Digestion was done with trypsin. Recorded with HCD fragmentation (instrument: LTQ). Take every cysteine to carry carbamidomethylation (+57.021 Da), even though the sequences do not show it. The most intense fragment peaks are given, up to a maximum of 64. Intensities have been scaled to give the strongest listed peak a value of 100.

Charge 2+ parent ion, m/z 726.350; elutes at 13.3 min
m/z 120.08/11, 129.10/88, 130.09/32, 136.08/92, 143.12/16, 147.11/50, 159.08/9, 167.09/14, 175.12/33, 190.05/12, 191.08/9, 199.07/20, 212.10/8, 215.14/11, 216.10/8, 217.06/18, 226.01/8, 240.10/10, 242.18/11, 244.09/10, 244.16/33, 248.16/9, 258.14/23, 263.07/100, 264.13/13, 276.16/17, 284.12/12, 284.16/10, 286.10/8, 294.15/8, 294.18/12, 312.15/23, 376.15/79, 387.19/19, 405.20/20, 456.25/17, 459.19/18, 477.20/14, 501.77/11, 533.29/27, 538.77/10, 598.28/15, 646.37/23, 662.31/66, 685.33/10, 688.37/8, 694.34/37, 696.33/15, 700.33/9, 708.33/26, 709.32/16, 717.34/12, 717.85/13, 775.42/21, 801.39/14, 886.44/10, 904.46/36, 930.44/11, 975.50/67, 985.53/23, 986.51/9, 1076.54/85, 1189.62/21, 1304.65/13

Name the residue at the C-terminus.
K (lysine).

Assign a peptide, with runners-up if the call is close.
  M[Oxidation]DLTAEELKEEK, probability 0.99

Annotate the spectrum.
y1-18: 129.10
y1-17: 130.09
y1: 147.11
b2-64: 199.07
int LT: 215.14
int LK: 242.18
y2-18: 258.14
b2: 263.07
y2: 276.16
b3-64: 312.15
b3: 376.15
y3-18: 387.19
y3: 405.20
b4-18: 459.19
b4: 477.20
y4: 533.29
y9^2: 538.77
y5: 646.37
precursor-64^2: 694.34
precursor-18^2: 717.34
precursor-18^2 13C: 717.85
y6: 775.42
y7-18: 886.44
y7: 904.46
y8: 975.50
y9: 1076.54
y10: 1189.62
y11: 1304.65

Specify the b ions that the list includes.
b2, b3 and b4.

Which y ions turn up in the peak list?
y1, y2, y3, y4, y5, y6, y7, y8, y9, y10 and y11.